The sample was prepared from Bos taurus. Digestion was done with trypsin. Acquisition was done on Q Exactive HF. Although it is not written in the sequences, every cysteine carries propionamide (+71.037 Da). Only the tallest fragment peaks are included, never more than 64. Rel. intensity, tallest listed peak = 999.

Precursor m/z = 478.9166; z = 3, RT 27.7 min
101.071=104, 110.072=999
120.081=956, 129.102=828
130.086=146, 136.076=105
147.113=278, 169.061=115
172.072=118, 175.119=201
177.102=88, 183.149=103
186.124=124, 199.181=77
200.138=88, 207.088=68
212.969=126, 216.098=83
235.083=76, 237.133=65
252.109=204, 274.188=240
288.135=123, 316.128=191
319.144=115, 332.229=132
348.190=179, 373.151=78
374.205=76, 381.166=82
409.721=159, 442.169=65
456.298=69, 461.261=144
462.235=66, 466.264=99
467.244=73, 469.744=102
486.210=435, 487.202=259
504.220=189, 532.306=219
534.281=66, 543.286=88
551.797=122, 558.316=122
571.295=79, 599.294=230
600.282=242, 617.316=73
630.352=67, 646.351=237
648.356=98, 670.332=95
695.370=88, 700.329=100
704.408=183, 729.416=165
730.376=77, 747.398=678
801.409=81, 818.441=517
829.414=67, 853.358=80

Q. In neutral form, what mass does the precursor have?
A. In daltons, 1433.728, from (m/z − 1.00728) × 3.

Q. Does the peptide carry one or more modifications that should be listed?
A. None.

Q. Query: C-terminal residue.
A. K, that is, lysine.

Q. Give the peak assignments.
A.
147.113  y1
332.229  y3
532.306  y5
646.351  y6
747.398  y7
374.205  y7++
818.441  y8
409.721  y8++
466.264  y9++
551.797  y11++
504.220  b5
129.102  y1-H2O
130.086  y1-NH3
730.376  y7-NH3
801.409  y8-NH3
543.286  y11-NH3++
169.061  b2-NH3
316.128  b3-NH3
373.151  b4-NH3
486.210  b5-H2O
599.294  b6-H2O
600.282  b6-NH3
670.332  b7-H2O
101.071  a1
172.072  int. GN
186.124  int. GK
216.098  int. TN
120.081  immonium F

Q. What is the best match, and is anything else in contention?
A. {"QGFGNIATNAEGKK": "secure"}

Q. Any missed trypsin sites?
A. 1; cleavage was missed after K13.

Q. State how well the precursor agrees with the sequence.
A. The theoretical value, m/z 478.9160, yields a relative error of +1.2 ppm.

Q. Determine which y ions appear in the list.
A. y1, y3, y5, y6, y7, y8, y9 and y11.

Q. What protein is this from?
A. Fibrinogen beta chain (FGB, P02676), residues 278 to 291.